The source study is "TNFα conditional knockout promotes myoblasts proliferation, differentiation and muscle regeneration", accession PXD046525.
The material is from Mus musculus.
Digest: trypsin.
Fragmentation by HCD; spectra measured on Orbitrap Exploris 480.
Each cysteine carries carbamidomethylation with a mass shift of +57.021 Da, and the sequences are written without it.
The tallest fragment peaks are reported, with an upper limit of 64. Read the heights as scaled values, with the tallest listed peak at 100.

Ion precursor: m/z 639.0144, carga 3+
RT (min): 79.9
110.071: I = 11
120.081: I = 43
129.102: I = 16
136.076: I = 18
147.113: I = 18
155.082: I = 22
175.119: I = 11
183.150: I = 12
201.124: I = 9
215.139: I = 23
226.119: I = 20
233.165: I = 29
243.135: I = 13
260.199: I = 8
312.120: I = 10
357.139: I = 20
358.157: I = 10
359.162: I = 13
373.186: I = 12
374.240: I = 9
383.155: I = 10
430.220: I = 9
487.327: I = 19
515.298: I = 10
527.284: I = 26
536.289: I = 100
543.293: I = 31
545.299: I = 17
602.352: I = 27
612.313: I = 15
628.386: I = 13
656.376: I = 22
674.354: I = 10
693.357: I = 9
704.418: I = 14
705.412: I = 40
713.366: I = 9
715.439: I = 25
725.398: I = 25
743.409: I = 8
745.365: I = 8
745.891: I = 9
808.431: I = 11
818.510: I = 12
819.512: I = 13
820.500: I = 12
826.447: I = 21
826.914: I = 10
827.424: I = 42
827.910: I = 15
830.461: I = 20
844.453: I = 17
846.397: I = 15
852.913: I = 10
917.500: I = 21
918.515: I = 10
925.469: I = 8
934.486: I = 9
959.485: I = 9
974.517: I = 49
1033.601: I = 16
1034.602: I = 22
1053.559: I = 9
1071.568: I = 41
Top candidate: LPQFGISTPGSDLDINIK (prob. 99%)
PTMs: none
Calculated monoisotopic mass: 1914.0098 Da
Bond coverage: 13 of 17
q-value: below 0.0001
Protein's organism: Mus musculus
Residues the ladder does not order: L1-G5
Fragment annotation:
110.071: I = 11 = none
120.081: I = 43 = Imm-F
129.102: I = 16 = y(1)-18
136.076: I = 18 = none
147.113: I = 18 = y(1)
155.082: I = 22 = int PG
175.119: I = 11 = none
183.150: I = 12 = a(2)
201.124: I = 9 = int IS
215.139: I = 23 = none
226.119: I = 20 = int PQ
233.165: I = 29 = none
243.135: I = 13 = none
260.199: I = 8 = y(2)
312.120: I = 10 = none
357.139: I = 20 = int PGSD
358.157: I = 10 = none
359.162: I = 13 = none
373.186: I = 12 = int PQF
374.240: I = 9 = y(3)
383.155: I = 10 = none
430.220: I = 9 = none
487.327: I = 19 = y(4)
515.298: I = 10 = a(5)
527.284: I = 26 = y(10)-18^2+
536.289: I = 100 = y(10)^2+
543.293: I = 31 = b(5)
545.299: I = 17 = none
602.352: I = 27 = y(5)
612.313: I = 15 = none
628.386: I = 13 = a(6)
656.376: I = 22 = b(6)
674.354: I = 10 = none
693.357: I = 9 = none
704.418: I = 14 = none
705.412: I = 40 = none
713.366: I = 9 = none
715.439: I = 25 = y(6)
725.398: I = 25 = b(7)-18
743.409: I = 8 = b(7)
745.365: I = 8 = none
745.891: I = 9 = none
808.431: I = 11 = none
818.510: I = 12 = none
819.512: I = 13 = none
820.500: I = 12 = none
826.447: I = 21 = b(8)-18
826.914: I = 10 = none
827.424: I = 42 = b(8)-17
827.910: I = 15 = none
830.461: I = 20 = y(7)
844.453: I = 17 = b(8)
846.397: I = 15 = none
852.913: I = 10 = none
917.500: I = 21 = y(8)
918.515: I = 10 = none
925.469: I = 8 = none
934.486: I = 9 = none
959.485: I = 9 = none
974.517: I = 49 = y(9)
1033.601: I = 16 = none
1034.602: I = 22 = none
1053.559: I = 9 = y(10)-18
1071.568: I = 41 = y(10)